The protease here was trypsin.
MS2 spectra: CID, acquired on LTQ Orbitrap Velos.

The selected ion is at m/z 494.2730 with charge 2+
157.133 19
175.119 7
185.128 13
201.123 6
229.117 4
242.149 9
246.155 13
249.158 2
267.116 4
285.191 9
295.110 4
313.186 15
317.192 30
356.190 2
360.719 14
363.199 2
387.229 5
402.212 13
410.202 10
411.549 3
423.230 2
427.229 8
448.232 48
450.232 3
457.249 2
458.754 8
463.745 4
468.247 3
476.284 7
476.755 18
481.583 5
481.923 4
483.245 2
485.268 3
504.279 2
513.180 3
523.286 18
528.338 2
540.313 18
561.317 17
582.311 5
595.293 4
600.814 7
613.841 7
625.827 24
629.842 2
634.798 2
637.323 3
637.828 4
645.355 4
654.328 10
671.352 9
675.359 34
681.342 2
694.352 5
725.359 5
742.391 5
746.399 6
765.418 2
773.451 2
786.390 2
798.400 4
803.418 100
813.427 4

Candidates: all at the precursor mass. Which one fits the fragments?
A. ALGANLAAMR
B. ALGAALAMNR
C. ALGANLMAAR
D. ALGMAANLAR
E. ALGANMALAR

The peptide is ALGANLMAAR (C).

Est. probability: 99%
Peak identities: 157.133 a2; 175.119 y1; 185.128 b2; 242.149 b3; 246.155 y2; 285.191 a4; 313.186 b4; 317.192 y3; 356.190 int LGAN; 402.212 y8++; 410.202 b5-NH3; 427.229 b5; 448.232 y4; 458.754 y9++; 485.268 precursor-H2O++; 523.286 b6-NH3; 540.313 b6; 561.317 y5; 654.328 b7-NH3; 671.352 b7; 675.359 y6; 725.359 b8-NH3; 742.391 b8; 746.399 y7; 786.390 y8-NH3; 803.418 y8; 813.427 b9